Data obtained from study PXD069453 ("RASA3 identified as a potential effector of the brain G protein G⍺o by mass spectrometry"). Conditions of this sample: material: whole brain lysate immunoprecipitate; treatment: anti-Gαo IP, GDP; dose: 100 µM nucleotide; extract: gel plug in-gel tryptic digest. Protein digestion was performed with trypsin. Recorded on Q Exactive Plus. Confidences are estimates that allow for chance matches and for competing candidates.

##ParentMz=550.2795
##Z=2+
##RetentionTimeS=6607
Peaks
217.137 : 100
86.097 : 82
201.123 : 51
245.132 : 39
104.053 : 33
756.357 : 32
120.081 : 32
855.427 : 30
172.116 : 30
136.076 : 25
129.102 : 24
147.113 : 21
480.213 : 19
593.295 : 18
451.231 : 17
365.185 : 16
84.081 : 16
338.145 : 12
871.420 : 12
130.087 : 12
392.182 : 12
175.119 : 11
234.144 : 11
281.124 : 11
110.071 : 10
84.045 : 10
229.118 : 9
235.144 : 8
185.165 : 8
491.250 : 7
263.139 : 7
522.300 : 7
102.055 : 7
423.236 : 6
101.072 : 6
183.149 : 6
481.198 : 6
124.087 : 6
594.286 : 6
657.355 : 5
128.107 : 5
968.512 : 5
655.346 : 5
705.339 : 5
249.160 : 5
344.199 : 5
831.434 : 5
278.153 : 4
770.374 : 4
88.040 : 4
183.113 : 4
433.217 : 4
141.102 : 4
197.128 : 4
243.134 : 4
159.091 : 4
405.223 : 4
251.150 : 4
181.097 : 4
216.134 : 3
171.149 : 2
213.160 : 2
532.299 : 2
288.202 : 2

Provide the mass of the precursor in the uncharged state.
The expression (m/z − 1.00728) × 2 evaluates to 1098.544 Da.

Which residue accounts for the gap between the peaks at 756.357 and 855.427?
Observed 99.070, residue mass 99.068, matched to valine (V).

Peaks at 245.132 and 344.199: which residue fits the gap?
Gap of 99.067 observed, consistent with residue mass 99.068 for valine (V).

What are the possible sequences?
MLVYLDMSK
Match confidence: almost certain, 99%
Also possible: -

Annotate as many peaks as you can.
84.081 Imm-K-NH3; 86.097 Imm-L/I; 88.040 Imm-D; 104.053 Imm-M; 129.102 y1-H2O; 130.087 y1-NH3; 136.076 Imm-Y; 147.113 y1; 185.165 int. LV-CO; 201.123 int. LD-CO; 213.160 int. LV; 216.134 y2-H2O; 217.137 a2; 229.118 int. LD; 234.144 y2; 235.144 int. VY-CO; 245.132 b2; 263.139 int. VY; 344.199 b3; 365.185 y3; 392.182 int. YLD; 480.213 y4; 491.250 int. VYLD; 593.295 y5; 756.357 y6; 855.427 y7; 968.512 y8

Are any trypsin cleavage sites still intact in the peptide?
It has none.